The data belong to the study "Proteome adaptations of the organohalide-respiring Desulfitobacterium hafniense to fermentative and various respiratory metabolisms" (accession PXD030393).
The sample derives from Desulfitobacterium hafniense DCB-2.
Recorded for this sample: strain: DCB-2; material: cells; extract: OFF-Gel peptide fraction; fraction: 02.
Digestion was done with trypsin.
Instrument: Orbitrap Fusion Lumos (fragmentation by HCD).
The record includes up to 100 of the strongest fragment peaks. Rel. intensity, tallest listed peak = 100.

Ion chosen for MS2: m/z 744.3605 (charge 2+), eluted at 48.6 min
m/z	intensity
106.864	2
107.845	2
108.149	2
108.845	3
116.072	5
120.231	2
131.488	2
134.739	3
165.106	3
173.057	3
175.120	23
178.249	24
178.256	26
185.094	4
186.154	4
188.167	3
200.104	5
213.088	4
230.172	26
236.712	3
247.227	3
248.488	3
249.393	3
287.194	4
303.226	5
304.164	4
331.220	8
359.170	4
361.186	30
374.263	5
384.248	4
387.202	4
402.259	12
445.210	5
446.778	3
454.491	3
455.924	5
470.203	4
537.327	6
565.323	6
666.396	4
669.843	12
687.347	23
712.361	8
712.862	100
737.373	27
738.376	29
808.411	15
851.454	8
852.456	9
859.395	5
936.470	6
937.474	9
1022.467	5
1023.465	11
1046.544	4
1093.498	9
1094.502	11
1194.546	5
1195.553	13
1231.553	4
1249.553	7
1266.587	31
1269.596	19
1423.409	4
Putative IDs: {"(+229.16)-TAYGDAQTM(+15.99)ER": 0.99}
Modifications: a TMT 6/10/11-plex tag on the N-terminus and oxidation on M9; Chemical formula: C58[13C]4H99N16[15N]O23S; Explained intensity: 33%; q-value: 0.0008; Protein: Stage 0 sporulation protein A homolog (Dhaf_4841, B8FZ84); Precursor neutral mass: 1486.706 Da; Specificity: one end was not made by the enzyme
Fragment annotation: y1 (175.120); tag ion (230.172); a1 (303.226); y2 (304.164); b1 (331.220); a2 (374.263); b2-H2O (384.248); y3-CH4SO (387.202); b2 (402.259); a3 (537.327); b3 (565.323); y6-CH4SO (687.347); precursor-CH4SO²⁺ (712.361); b5 (737.373); b6 (808.411); y8-CH4SO (859.395); b7 (936.470); y9-CH4SO (1022.467); y10-CH4SO (1093.498); y10-CH4SO iso1 (1094.502)